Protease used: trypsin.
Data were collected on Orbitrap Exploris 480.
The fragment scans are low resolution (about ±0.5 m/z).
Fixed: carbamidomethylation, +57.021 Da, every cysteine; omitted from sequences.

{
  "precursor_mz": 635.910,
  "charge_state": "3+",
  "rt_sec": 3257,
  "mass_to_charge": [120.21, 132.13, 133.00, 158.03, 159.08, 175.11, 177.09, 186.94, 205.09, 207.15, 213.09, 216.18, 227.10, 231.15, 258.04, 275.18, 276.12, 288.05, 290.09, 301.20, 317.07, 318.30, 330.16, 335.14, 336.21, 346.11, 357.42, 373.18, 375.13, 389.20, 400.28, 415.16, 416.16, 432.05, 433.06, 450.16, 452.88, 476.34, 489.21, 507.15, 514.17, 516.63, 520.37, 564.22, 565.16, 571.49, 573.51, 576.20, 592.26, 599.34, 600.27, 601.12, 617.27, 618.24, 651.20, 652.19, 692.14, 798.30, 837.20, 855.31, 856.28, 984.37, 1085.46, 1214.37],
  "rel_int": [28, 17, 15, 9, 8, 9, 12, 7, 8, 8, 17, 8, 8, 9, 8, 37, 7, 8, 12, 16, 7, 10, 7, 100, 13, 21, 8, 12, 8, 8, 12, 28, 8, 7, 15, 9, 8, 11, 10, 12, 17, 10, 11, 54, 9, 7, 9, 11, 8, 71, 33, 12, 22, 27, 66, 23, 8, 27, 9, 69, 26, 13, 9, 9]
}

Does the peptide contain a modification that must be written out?
Nope.

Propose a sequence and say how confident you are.
NCASVCETEGFSGGDCR
Confidence: confident
Competing matches: none close

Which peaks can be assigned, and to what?
y1 (175.11), y2 (335.14), y3 (450.16), y4 (507.15), y5 (564.22), y6 (651.20), y7 (798.30), y8 (855.31), y9 (984.37), y10 (1085.46), y11 (1214.37), b2 (275.18), b3 (346.11), b4 (433.06), b6 (692.14), y1-NH3 (158.03), y3-H2O (432.05), y4-H2O (489.21), b2-NH3 (258.04), b4-H2O (415.16), b5-H2O (514.17), b8-H2O^2+ (452.88), imm F (120.21), b4-H2O isotope (416.16), y5 isotope (565.16), y6 isotope (652.19), y8 isotope (856.28)

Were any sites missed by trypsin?
No.